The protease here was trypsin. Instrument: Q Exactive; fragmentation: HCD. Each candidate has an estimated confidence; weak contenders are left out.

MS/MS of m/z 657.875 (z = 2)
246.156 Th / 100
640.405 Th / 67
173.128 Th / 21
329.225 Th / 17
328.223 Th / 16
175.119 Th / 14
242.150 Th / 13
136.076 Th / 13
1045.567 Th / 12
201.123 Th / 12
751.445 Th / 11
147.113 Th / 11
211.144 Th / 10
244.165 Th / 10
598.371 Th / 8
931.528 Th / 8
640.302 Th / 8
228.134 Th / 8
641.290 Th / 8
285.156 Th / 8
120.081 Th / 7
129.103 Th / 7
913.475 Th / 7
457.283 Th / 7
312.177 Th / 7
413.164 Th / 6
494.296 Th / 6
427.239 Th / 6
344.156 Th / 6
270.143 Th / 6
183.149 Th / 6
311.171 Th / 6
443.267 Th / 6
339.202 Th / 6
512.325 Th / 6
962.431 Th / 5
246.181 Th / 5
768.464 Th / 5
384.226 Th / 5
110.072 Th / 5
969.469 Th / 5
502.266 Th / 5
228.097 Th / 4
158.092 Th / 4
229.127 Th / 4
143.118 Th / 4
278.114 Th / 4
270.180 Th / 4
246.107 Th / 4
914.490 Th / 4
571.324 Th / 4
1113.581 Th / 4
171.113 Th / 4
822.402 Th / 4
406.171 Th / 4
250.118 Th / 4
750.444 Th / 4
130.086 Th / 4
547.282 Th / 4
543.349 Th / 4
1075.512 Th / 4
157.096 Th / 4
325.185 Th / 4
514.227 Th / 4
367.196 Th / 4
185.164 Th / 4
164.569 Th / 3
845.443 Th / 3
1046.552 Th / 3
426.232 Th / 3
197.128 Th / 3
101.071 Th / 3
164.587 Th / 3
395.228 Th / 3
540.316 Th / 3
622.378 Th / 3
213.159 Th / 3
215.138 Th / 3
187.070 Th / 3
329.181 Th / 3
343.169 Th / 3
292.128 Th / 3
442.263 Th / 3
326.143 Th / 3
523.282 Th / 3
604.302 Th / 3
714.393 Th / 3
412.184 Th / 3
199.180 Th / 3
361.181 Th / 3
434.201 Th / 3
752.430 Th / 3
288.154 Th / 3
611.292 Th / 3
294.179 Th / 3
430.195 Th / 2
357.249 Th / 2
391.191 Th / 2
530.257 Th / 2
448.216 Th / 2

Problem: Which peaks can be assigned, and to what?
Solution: 101.07 is Q immonium; 129.10 is a(2); 130.09 is y(1)-NH3; 136.08 is Y immonium; 147.11 is y(1); 157.10 is b(2); 246.18 is y(2); 270.18 is b(3); 285.16 is internal GIN; 328.22 is y(3)-NH3; 367.20 is b(4)-NH3; 384.23 is b(4); 395.23 is internal PPTV; 406.17 is internal NYQ; 448.22 is internal GINY; 494.30 is internal PPTVV; 523.28 is y(9)^2; 530.26 is b(5)-NH3; 543.35 is y(5); 547.28 is b(5); 571.32 is y(10)-NH3^2; 640.41 is y(6); 750.44 is y(7)-H2O; 751.45 is y(7)-NH3; 768.46 is y(7); 914.49 is y(8)-NH3; 931.53 is y(8); 1045.57 is y(9)

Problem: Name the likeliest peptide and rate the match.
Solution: VGINYQPPTVVK 99%

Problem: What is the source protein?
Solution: Tubulin alpha chain (PSYICH_LOCUS1692, A0A9P0G739), residues 349 to 360.

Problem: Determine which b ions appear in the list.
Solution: b2, b3, b4 and b5.